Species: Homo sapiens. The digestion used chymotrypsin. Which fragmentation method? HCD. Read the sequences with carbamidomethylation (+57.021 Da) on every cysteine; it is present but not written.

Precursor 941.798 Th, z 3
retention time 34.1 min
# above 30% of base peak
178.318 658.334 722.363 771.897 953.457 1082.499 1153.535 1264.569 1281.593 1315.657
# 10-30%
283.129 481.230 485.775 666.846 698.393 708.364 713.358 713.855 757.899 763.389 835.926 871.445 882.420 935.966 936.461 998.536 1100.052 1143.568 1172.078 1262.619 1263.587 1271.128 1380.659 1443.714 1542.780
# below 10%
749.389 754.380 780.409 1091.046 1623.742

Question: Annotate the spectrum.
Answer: y2 +TY (283.129) | y4 +PT (481.230) | y8 (882.420) | y9 +A (953.457) | y10 +E (1082.499) | y11 +A (1153.535) | y12 +Q (1281.593) | y13 +V (1380.659) | y15 +DQ (1623.742) | b6 (698.393) | b10 (998.536) | b13 +TTD (1315.657) | b13^2 (658.334) | b14 +Q (1443.714) | b14^2 (722.363) | b15 +V (1542.780) | b15^2 (771.897) | b16^2 +Q (835.926) | b17^2 +A (871.445) | b18^2 +E (935.966) | b21^2 +AKE (1100.052) | b22^2 +S (1143.568) | b23^2 +G (1172.078) | b25^2 +PT (1271.128) | y12-18 (1263.587) | y12-17 (1264.569) | b14-18^2 (713.358) | b14-17^2 (713.855) | b15-17^2 (763.389) | b21-18^2 (1091.046) | b25-17^2 (1262.619) | b18^2+i (936.461)

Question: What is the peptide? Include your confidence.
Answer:
1. REGKQVGSGVTTDQVQAEAKESGPTTY: 99%

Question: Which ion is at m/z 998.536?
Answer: The peak at m/z 998.536 is the ion b10, which here means the first 10 residues (REGKQVGSGV), charge 1+.

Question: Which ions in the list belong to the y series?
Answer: y2, y4, y8, y9, y10, y11, y12, y13 and y15.

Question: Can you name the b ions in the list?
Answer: b6, b10, b13, b14, b15, b16, b17, b18, b21, b22, b23 and b25.

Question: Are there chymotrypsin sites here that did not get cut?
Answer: None were missed.